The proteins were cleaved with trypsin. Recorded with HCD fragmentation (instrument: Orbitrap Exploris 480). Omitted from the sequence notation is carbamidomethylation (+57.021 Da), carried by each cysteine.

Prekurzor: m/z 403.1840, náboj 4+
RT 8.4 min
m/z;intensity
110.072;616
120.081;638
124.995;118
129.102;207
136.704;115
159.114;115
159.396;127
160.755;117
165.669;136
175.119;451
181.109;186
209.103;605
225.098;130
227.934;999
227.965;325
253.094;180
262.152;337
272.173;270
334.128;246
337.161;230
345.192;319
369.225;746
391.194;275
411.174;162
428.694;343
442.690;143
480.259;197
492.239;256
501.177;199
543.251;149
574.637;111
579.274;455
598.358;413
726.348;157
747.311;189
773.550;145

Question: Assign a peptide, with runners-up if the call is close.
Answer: AHQASHDHFSTESR
Match confidence: high, 99%

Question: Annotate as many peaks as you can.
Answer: 120.081 [immonium F]; 110.072 [immonium H]; 209.103 [b2]; 579.274 [y5]; 175.119 [y1]; 262.152 [y2]; 391.194 [y3]; 492.239 [y4]; 337.161 [b3]; 747.311 [b7]; 181.109 [a2]; 253.094 [HD internal]; 726.348 [y6]; 442.690 [b8^2]; 225.098 [SH internal]